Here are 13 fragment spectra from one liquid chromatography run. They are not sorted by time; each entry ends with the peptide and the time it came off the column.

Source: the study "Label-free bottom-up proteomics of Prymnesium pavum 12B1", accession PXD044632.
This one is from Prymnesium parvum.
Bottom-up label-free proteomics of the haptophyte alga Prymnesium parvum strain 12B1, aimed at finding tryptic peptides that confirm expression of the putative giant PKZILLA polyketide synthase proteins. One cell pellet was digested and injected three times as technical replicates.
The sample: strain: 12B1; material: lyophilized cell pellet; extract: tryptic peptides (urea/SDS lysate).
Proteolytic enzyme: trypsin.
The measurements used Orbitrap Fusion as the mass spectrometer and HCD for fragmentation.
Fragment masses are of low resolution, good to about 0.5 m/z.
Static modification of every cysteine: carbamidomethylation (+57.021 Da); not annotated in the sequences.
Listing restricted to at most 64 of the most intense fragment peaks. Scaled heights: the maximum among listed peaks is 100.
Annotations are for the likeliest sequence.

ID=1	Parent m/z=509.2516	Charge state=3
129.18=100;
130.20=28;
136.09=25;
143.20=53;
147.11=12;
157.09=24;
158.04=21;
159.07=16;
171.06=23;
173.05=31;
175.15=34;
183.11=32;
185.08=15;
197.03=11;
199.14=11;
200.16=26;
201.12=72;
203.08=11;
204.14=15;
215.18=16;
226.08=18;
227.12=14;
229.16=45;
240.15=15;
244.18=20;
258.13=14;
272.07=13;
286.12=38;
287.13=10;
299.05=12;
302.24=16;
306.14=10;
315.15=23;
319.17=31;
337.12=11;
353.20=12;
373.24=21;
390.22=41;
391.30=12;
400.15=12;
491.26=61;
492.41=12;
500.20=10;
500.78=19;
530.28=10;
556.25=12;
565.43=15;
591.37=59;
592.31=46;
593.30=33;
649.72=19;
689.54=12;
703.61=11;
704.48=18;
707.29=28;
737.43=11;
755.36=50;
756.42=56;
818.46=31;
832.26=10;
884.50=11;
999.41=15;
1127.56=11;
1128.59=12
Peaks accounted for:
m/z 175.15: y1
m/z 319.17: y3
m/z 390.22: y4
m/z 491.26: y5
m/z 592.31: y6
m/z 755.36: y7
m/z 1127.56: y10
m/z 229.16: b2
m/z 286.12: b3
m/z 157.09: y1-H2O
m/z 201.12: a2
m/z 258.13: a3
m/z 500.20: y9++ or a5
m/z 136.09: imm(Y)
m/z 391.30: y4 13C
m/z 492.41: y5 13C
Peptide: LDGIEDKYTTASGR (prob. 99%)
Elution time: 50.2 minutes

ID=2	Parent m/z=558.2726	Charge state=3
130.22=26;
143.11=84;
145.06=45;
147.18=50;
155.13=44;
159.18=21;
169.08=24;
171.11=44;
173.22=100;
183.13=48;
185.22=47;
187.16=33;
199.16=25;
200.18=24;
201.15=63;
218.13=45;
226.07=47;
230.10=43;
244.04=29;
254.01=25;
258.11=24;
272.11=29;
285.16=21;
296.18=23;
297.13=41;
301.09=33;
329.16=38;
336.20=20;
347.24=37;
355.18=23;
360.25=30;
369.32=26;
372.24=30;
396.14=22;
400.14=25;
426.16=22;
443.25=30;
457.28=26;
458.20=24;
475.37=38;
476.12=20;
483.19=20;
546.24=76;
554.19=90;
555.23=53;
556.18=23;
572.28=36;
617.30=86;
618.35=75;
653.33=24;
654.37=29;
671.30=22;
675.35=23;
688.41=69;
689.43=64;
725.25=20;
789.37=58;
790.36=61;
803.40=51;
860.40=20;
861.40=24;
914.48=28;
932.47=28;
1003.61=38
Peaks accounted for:
m/z 147.18: y1
m/z 218.13: y2
m/z 347.24: y3
m/z 475.37: y4
m/z 546.24: y5
m/z 617.30: y6
m/z 688.41: y7
m/z 789.37: y8
m/z 860.40: y9
m/z 201.15: b2
m/z 272.11: b3
m/z 572.28: b6
m/z 671.30: b7
m/z 914.48: y10-NH3
m/z 483.19: b5-H2O
m/z 653.33: b7-H2O
m/z 654.37: b7-NH3
m/z 725.25: b8-NH3
m/z 173.22: a2
m/z 244.04: a3
m/z 457.28: y4-H2O or y10-H2O++
Peptide: EAADNAVAAATAAAQEAK (prob. 99%)
Elution time: 76.7 minutes

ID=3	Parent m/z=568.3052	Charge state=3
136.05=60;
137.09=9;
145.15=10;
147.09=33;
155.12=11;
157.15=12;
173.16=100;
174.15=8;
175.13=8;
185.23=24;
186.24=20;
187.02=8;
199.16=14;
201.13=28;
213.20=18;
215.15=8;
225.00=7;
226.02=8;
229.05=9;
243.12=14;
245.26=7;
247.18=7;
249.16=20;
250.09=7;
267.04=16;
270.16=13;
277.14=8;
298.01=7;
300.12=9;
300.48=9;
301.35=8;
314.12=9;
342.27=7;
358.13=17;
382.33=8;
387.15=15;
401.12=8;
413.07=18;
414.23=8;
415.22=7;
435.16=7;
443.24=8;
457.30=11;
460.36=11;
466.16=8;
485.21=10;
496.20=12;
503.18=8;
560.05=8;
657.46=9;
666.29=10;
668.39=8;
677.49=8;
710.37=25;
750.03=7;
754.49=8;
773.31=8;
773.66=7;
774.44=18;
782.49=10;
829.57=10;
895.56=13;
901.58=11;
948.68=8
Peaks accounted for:
m/z 147.09: y1
m/z 460.36: y4
m/z 773.31: y7
m/z 201.13: b2
m/z 300.12: b3
m/z 666.29: b13++
m/z 243.12: y2-NH3
m/z 443.24: y4-NH3
m/z 173.16: a2
m/z 413.07: b4 or b8-H2O++
Peptide: SIVIEDVSSPTDSLIK (prob. 99%)
Elution time: 91.2 minutes

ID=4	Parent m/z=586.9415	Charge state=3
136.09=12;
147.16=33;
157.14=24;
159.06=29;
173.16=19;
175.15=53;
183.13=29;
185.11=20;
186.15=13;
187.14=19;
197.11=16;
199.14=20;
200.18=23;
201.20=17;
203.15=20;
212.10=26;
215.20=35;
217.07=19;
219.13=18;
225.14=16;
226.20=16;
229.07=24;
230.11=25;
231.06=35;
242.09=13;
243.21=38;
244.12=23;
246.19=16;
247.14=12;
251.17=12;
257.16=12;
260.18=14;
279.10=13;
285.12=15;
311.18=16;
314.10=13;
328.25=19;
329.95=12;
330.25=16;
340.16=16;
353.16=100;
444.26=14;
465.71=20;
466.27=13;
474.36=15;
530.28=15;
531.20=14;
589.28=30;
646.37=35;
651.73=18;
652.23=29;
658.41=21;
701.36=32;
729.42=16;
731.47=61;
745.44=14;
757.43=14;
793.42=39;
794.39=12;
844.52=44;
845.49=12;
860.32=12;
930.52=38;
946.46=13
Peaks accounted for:
m/z 175.15: y1
m/z 646.37: y6
m/z 793.42: y7
m/z 930.52: y8
m/z 465.71: y8++
m/z 530.28: y9++
m/z 651.73: y11++
m/z 701.36: y12++
m/z 230.11: b3
m/z 157.14: y1-H2O
m/z 212.10: b3-H2O
m/z 340.16: b4-H2O
m/z 330.25: a4
m/z 159.06: imm(W)
m/z 794.39: y7 13C
Peptide: GATQVGWEHFDAAVDR (prob. 99%)
Elution time: 76.7 minutes

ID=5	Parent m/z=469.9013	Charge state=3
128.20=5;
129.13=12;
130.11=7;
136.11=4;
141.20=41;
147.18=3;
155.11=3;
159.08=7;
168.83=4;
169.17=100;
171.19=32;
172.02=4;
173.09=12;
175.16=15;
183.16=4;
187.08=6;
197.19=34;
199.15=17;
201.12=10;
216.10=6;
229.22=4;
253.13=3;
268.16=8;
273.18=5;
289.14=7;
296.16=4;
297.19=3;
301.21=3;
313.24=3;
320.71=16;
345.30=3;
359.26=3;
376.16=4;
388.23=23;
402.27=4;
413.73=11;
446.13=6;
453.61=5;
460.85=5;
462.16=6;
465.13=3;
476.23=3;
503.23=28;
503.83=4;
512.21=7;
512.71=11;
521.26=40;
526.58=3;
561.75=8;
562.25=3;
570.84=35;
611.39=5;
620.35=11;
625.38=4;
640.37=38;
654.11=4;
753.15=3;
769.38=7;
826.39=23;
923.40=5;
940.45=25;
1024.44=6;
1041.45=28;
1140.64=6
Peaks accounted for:
m/z 175.16: y1
m/z 289.14: y2
m/z 388.23: y3
m/z 503.23: y4
m/z 640.37: y5
m/z 769.38: y6
m/z 826.39: y7
m/z 413.73: y7++
m/z 940.45: y8
m/z 1041.45: y9
m/z 521.26: y9++
m/z 1140.64: y10
m/z 570.84: y10++
m/z 620.35: y11++
m/z 169.17: b2
m/z 268.16: b3
m/z 923.40: y8-NH3
m/z 1024.44: y9-NH3
m/z 561.75: y10-H2O++
m/z 141.20: a2
m/z 512.71: y9-NH3++ or y9-H2O++
Peptide: APVVTNGEHDVNR (prob. 99%)
Elution time: 22.2 minutes

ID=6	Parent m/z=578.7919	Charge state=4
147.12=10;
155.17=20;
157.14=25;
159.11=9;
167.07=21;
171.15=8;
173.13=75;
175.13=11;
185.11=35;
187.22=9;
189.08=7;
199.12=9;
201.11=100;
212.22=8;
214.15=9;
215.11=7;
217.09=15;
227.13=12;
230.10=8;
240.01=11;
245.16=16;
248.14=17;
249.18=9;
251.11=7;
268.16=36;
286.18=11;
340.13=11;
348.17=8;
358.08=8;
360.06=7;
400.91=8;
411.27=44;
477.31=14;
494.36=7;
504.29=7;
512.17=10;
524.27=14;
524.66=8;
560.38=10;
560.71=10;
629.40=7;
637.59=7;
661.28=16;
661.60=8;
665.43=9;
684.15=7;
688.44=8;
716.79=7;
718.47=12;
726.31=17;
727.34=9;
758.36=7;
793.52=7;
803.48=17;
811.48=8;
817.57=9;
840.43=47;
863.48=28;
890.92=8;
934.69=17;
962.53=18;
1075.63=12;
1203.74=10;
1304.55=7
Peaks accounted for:
m/z 147.12: y1
m/z 248.14: y2
m/z 411.27: y3
m/z 524.27: y4
m/z 661.28: y5
m/z 863.48: y7
m/z 962.53: y8
m/z 1075.63: y9
m/z 1203.74: y10
m/z 840.43: y14++
m/z 560.71: y14+++
m/z 890.92: y15++
m/z 934.69: y16++
m/z 201.11: b2
m/z 348.17: b3
m/z 230.10: y2-H2O
m/z 758.36: y6-H2O
m/z 718.47: y12-H2O++
m/z 817.57: b15-H2O++
m/z 173.13: a2
m/z 504.29: a5
Peptide: AEFPSTPELHQLVSDHIYTK (prob. 99%)
Elution time: 88.3 minutes

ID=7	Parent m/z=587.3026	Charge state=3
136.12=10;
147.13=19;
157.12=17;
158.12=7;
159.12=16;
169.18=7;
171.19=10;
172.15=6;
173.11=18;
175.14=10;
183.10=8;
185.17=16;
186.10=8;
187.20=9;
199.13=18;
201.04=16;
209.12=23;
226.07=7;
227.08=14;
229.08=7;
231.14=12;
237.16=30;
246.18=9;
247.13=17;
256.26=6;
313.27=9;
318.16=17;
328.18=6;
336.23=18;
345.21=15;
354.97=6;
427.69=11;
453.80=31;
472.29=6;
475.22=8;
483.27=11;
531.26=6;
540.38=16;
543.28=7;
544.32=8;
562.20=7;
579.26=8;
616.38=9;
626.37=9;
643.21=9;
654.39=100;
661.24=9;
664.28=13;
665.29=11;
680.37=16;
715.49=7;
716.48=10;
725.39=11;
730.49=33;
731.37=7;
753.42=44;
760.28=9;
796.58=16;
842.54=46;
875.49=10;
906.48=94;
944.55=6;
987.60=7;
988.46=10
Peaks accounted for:
m/z 147.13: y1
m/z 246.18: y2
m/z 345.21: y3
m/z 173.11: y3++
m/z 579.26: y5
m/z 680.37: y6
m/z 906.48: y8
m/z 453.80: y8++
m/z 237.16: b2
m/z 336.23: b3
m/z 483.27: b4
m/z 540.38: b5
m/z 654.39: b6
m/z 753.42: b7
m/z 427.69: b8++
m/z 229.08: y2-NH3
m/z 318.16: b3-H2O
m/z 209.12: a2
m/z 626.37: a6
m/z 725.39: a7
Peptide: HVVFGNVTPETM[+15.9949]SVVK (prob. 99%)
Elution time: 77.4 minutes

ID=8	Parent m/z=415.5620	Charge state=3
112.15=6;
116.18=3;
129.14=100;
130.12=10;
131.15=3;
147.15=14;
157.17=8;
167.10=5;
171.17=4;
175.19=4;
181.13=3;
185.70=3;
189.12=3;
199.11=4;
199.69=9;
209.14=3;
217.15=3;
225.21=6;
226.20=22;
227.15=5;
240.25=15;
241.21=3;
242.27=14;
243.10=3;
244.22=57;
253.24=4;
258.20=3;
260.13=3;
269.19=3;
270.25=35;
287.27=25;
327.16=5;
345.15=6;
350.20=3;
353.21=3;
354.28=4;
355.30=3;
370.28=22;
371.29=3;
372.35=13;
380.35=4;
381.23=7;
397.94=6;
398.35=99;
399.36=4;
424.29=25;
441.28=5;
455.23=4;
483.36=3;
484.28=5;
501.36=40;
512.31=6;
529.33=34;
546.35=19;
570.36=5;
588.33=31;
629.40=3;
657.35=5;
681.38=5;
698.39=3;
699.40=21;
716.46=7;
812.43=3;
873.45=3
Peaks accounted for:
m/z 147.15: y1
m/z 244.22: y2
m/z 372.35: y3
m/z 501.36: y4
m/z 588.33: y5
m/z 716.46: y6
m/z 424.29: y7++
m/z 270.25: b2
m/z 398.35: b3
m/z 199.69: b3++
m/z 529.33: b4
m/z 657.35: b5
m/z 873.45: b7
m/z 226.20: y2-H2O
m/z 354.28: y3-H2O
m/z 483.36: y4-H2O
m/z 484.28: y4-NH3
m/z 699.40: y6-NH3
m/z 253.24: b2-NH3
m/z 381.23: b3-NH3
m/z 512.31: b4-NH3
m/z 242.27: a2
m/z 370.28: a3
m/z 129.14: a1 or y1-H2O
m/z 399.36: b3 13C
Peptide: RLQMQSEKPK (prob. 99%)
Elution time: 10.0 minutes

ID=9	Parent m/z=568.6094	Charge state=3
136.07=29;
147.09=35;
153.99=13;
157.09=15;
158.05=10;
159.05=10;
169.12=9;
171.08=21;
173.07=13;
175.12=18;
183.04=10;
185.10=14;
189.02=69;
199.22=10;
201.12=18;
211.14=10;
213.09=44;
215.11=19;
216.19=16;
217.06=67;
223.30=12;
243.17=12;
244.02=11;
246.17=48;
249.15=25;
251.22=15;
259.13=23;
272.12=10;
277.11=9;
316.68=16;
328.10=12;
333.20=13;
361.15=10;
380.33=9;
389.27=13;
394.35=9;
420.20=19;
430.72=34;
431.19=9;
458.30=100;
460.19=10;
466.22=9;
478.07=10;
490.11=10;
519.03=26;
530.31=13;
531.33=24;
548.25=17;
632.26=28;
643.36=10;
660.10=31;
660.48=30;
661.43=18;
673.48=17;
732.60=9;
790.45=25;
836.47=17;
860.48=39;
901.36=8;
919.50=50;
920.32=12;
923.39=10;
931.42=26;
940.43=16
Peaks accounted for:
m/z 147.09: y1
m/z 246.17: y2
m/z 361.15: y3
m/z 458.30: y4
m/z 251.22: b2
m/z 259.13: b4++
m/z 632.26: b5
m/z 316.68: b5++
m/z 860.48: b7
m/z 430.72: b7++
m/z 931.42: b8
m/z 466.22: b8++
Peptide: LHEHDLDAISDPDVK (prob. 99%)
Elution time: 51.6 minutes

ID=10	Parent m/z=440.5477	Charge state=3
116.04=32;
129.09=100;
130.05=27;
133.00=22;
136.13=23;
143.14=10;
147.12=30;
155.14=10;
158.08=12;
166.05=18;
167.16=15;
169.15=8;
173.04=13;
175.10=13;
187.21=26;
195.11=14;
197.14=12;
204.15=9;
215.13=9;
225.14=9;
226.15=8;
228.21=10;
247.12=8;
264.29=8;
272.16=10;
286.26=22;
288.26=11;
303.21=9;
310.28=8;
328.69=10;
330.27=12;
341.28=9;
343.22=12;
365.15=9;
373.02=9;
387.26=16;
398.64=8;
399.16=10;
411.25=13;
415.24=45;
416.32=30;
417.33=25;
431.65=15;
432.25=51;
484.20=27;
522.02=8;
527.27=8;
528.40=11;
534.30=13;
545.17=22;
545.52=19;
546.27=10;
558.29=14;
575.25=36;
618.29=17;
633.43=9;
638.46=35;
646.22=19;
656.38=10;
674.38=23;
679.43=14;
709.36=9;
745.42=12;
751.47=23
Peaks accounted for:
m/z 147.12: y1
m/z 303.21: y2
m/z 416.32: y3
m/z 674.38: y5
m/z 745.42: y6
m/z 415.24: b3
m/z 575.25: b4
m/z 288.26: b4++
m/z 646.22: b5
m/z 387.26: a3
m/z 129.09: a1 or y1-H2O
Peptide: REECAEELRK (prob. 99%)
Elution time: 10.8 minutes

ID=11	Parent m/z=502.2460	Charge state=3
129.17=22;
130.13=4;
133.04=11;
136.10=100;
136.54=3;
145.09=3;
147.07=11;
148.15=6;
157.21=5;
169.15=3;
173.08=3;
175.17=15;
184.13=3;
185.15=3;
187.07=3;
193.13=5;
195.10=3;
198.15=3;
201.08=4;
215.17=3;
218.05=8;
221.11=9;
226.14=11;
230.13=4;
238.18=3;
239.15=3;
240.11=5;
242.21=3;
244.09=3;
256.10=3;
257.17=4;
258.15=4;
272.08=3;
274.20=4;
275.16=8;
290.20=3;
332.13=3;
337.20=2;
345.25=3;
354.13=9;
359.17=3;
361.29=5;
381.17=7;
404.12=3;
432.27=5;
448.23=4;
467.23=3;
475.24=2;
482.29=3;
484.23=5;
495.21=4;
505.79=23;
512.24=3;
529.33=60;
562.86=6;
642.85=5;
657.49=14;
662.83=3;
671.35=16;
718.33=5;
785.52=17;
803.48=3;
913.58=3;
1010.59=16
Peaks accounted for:
m/z 175.17: y1
m/z 274.20: y2
m/z 361.29: y3
m/z 432.27: y4
m/z 529.33: y5
m/z 657.49: y6
m/z 785.52: y7
m/z 913.58: y8
m/z 1010.59: y9
m/z 505.79: y9++
m/z 562.86: y10++
m/z 642.85: y11++
m/z 671.35: y12++
m/z 221.11: b2
m/z 381.17: b3
m/z 495.21: b4
m/z 193.13: a2
m/z 136.10: imm(Y)
Peptide: YGCNPQQKPASVR (prob. 99%)
Elution time: 20.3 minutes

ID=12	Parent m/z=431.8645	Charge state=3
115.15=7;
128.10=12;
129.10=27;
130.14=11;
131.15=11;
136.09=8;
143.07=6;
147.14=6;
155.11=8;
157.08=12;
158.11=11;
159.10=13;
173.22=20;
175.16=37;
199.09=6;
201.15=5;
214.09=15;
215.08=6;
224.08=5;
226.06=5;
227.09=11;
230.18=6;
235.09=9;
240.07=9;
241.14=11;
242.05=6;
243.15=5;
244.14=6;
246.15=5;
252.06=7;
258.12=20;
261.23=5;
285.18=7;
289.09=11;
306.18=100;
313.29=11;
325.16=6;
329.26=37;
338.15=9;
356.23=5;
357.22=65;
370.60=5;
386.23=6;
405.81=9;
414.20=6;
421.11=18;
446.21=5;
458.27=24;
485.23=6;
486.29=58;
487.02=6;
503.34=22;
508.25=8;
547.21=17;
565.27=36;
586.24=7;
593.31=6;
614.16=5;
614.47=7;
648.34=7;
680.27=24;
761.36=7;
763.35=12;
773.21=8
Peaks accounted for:
m/z 175.16: y1
m/z 306.18: y2
m/z 421.11: y3
m/z 508.25: y4
m/z 565.27: y5
m/z 680.27: y6
m/z 258.12: b2
m/z 357.22: b3
m/z 486.29: b4
m/z 614.47: b5
m/z 157.08: y1-H2O
m/z 547.21: y5-H2O
m/z 240.07: b2-H2O
m/z 241.14: b2-NH3
m/z 129.10: a1
m/z 230.18: a2
m/z 329.26: a3
m/z 458.27: a4
Peptide: RTVEQDGSDMR (prob. 99%)
Elution time: 16.6 minutes

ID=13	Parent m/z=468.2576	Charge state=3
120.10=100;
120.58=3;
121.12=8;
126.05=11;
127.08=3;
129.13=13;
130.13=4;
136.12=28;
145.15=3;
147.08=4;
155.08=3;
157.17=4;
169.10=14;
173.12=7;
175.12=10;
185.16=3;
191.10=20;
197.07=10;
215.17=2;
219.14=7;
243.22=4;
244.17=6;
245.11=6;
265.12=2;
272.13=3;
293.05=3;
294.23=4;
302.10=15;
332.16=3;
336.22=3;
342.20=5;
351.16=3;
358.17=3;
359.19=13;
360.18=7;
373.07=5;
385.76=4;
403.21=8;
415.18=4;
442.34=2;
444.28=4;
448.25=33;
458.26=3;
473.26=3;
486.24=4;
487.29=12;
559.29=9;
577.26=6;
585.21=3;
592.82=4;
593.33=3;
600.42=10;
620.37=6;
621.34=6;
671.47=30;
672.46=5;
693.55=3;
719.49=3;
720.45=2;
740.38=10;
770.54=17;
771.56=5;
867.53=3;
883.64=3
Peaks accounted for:
m/z 175.12: y1
m/z 359.19: y3
m/z 487.29: y4
m/z 600.42: y5
m/z 671.47: y6
m/z 336.22: y6++
m/z 770.54: y7
m/z 385.76: y7++
m/z 883.64: y8
m/z 442.34: y8++
m/z 592.82: y11++
m/z 219.14: b2
m/z 157.17: y1-H2O
m/z 245.11: y2-NH3
m/z 342.20: y3-NH3
m/z 191.10: a2
m/z 120.10: imm(F)
m/z 672.46: y6 13C
m/z 771.56: y7 13C
Peptide: FAGDELVALKPSR (prob. 99%)
Elution time: 70.0 minutes